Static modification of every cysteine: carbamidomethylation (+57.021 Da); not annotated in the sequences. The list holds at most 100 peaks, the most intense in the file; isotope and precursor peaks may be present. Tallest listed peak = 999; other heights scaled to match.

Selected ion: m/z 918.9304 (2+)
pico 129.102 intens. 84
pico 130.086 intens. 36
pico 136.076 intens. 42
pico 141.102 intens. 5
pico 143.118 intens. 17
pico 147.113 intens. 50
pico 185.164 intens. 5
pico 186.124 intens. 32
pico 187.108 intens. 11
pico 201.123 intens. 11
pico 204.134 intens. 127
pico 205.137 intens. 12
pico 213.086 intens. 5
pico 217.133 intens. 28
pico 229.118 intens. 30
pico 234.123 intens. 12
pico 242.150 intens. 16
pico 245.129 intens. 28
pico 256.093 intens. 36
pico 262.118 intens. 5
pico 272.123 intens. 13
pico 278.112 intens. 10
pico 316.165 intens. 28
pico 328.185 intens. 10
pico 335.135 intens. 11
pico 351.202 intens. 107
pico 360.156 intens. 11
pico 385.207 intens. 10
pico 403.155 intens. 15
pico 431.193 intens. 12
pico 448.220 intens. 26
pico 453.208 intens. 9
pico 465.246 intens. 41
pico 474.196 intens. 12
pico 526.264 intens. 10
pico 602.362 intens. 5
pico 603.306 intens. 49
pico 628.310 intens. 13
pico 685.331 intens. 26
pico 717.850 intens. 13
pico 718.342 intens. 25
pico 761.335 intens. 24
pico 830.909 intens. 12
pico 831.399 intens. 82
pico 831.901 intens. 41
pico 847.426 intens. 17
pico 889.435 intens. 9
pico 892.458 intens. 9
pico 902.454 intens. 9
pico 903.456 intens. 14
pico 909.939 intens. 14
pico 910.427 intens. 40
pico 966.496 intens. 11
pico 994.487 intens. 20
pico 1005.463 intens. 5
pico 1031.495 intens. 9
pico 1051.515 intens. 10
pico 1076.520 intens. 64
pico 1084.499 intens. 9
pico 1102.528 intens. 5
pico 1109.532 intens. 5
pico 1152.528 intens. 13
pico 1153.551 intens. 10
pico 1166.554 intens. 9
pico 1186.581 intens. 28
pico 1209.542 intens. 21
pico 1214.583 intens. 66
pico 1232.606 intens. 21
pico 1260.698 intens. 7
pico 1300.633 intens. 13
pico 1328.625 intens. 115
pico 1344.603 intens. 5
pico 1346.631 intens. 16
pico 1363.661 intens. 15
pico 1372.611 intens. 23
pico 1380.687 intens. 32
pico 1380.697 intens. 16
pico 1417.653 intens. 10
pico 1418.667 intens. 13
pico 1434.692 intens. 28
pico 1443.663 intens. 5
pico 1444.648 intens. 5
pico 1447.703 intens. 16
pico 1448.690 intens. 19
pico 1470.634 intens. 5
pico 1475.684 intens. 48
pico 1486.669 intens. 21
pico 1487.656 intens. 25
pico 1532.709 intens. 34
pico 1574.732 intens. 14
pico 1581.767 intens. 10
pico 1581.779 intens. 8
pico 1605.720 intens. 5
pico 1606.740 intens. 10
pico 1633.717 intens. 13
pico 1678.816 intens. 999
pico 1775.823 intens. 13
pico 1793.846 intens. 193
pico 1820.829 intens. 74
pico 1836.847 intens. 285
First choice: (carb)-DPFAMRPFFGYNFGK, probability 0.90
PTMs: carbamylation on the N-terminus; Monoisotopic mass: 1835.8454 Da; Mass error: +0.5 ppm; Intensity explained: 70%; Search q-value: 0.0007; Neutral mass: 1835.846 Da; Order taken from the database: P7-F8
Fragment assignments:
y(1): 147.113
y(2): 204.134
y(3): 351.202
y(4): 465.246
y(5): 628.310
y(6): 685.331
y(9): 1076.520
y(10): 1232.606
y(11): 1363.661
y(12): 1434.692
y(12)++: 717.850
y(13): 1581.767
y(14): 1678.816
b(2): 256.093
b(3): 403.155
b(4): 474.196
b(6): 761.335
b(8): 1005.463
b(9): 1152.528
b(10): 1209.542
b(11): 1372.611
b(12): 1486.669
b(13): 1633.717
y(1)-H2O: 129.102
y(1)-NH3: 130.086
y(2)-H2O: 186.124
y(2)-NH3: 187.108
y(4)-NH3: 448.220
y(11)-NH3: 1346.631
y(12)-NH3: 1417.653
y(14)-NH3++: 831.399
a(13): 1605.720
parent-NH3++: 910.427
parent: 1836.847
int PF-CO: 217.133
int NF-CO: 234.123
int PF: 245.129
int NF: 262.118
int YN: 278.112
int PFA: 316.165
int GYN: 335.135
int PFAMR: 603.306
immonium Y: 136.076
y(2) M+1: 205.137
y(14)-NH3++ M+1: 831.901
y(12)-NH3 M+1: 1418.667

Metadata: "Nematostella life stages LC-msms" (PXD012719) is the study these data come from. Taxon: Nematostella vectensis. Digestion protease: trypsin. MS used: Q Exactive. Multiply charged fragments may be listed at their singly charged m/z, since the data were charge-deconvoluted.